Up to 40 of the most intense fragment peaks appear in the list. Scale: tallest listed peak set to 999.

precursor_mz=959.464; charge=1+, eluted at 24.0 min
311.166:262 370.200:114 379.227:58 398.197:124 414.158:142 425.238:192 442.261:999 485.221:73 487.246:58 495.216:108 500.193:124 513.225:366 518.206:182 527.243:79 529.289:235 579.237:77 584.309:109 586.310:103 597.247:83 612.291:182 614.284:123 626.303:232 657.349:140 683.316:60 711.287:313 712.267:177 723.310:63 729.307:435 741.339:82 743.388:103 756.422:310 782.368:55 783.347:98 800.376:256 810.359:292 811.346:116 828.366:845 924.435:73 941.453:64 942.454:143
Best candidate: SEVDSPNVL (confidence 0.99)
PTMs: none
Monoisotopic mass: 958.4607 Da
Intensity explained: 68%
Bonds covered: 5 of 8
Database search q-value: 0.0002
Species: Homo sapiens
Measured neutral mass: 958.457 Da
Residues whose order the peaks leave open: S1-E2, V3-D4, P6-N7
Annotated peaks: 442.261 y4; 828.366 b8; 729.307 b7; 711.287 b7-H2O; 810.359 b8-H2O; 311.166 int(PNV); 800.376 a8; 529.289 y5; 626.303 y6-H2O; 425.238 y4-NH3; 518.206 b5; 712.267 b7-NH3; 414.158 int(DSPN); 500.193 b5-H2O; 398.197 int(SPNV); 811.346 b8-NH3; 743.388 y7; 597.247 b6-H2O; 941.453 parent-H2O

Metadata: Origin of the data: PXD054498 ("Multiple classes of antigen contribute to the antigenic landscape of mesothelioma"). Sample source (organism): Homo sapiens. Experimental condition: material: pleural effusion cells; clinical group: epithelioid malignant pleural mesothelioma; extract: HLA class I peptides (W6/32 immunoprecipitation). These are peptides measured without any protease digest. Note that the instrument was Bruker Daltonics timsTOF series.